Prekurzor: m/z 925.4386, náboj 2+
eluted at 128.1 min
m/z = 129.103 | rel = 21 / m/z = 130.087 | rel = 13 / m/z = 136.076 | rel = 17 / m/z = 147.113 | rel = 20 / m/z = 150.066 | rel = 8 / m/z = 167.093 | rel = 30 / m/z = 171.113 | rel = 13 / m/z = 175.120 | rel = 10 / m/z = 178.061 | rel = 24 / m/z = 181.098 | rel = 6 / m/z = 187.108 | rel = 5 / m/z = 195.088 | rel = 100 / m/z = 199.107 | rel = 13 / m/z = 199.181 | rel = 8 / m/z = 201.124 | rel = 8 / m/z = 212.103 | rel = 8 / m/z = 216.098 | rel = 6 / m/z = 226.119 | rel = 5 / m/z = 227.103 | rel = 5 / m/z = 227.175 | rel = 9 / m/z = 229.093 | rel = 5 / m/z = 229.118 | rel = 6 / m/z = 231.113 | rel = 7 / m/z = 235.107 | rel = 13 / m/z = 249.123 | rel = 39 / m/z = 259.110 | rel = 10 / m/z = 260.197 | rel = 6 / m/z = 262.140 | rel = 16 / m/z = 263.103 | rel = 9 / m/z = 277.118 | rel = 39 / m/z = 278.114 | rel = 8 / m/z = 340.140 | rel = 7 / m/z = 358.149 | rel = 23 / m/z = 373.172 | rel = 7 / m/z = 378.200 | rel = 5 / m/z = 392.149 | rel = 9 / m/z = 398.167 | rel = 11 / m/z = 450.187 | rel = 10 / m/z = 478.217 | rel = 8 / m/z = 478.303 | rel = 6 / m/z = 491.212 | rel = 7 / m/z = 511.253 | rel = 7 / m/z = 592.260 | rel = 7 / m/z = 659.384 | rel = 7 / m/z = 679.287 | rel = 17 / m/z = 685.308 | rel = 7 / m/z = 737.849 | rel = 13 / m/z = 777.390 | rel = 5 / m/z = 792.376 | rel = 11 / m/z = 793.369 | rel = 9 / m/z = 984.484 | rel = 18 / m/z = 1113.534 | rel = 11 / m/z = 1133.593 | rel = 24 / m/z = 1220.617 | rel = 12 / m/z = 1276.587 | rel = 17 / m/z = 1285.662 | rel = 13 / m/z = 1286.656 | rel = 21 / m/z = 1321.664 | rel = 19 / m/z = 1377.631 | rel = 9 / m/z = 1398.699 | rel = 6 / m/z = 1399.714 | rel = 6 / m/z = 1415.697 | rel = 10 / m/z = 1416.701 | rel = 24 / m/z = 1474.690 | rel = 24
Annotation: y1 = 147.113, y2 = 260.197, y4 = 478.303, y9 = 984.484, y10 = 1113.534, y11 = 1276.587, y12 = 1377.631, y13 = 1474.690, y13^2 = 737.849, b2 = 277.118, y1-18 = 129.103, y1-17 = 130.087, b2-18 = 259.110, a2 = 249.123, int. PTYE = 491.212, Y immonium = 136.076
Possible peptides:
1. EFVPTYESC[+57.0215]STAAFLK	99%
Modified residues: carbamidomethylation on C9 | Explained intensity: 31% | Backbone bonds with an ion: 9 of 15 | Protein's organism: Caenorhabditis elegans | Precursor neutral mass: 1848.863 Da

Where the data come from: The study's record names Caenorhabditis elegans and Homo sapiens. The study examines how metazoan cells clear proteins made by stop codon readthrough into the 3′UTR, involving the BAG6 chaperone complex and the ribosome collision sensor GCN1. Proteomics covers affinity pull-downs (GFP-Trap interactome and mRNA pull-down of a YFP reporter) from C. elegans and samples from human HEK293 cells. Proteolysis was carried out with trypsin. Tandem mass spectra were obtained on Q Exactive HF by means of HCD fragmentation.